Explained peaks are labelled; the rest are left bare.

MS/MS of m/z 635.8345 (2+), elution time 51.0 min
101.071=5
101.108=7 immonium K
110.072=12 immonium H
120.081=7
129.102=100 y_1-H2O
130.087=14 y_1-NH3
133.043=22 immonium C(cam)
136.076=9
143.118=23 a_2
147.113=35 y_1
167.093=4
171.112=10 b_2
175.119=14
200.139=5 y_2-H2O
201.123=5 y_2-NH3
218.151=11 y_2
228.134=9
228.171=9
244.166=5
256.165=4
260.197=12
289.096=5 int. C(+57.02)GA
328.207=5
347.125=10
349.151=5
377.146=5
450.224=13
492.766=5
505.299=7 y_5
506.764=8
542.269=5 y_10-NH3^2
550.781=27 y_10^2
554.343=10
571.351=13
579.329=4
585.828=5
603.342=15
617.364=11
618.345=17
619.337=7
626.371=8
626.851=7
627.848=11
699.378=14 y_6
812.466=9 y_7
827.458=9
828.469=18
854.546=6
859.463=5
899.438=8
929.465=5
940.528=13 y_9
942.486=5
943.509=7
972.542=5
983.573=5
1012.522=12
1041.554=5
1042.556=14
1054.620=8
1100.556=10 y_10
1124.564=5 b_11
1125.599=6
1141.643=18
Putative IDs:
* GLC(+57.02)GAIH(+57.02)SSIAK [90%]
Modified residues: carbamidomethylation on C3 and carbamidomethylation on H7
Protein's organism: Homo sapiens
Measured neutral mass: 1269.654 Da

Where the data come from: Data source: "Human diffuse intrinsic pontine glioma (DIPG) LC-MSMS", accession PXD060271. In terms of species, the sample is from Homo sapiens. The digesting enzyme was trypsin. Instrument: Q Exactive HF; fragmentation: HCD.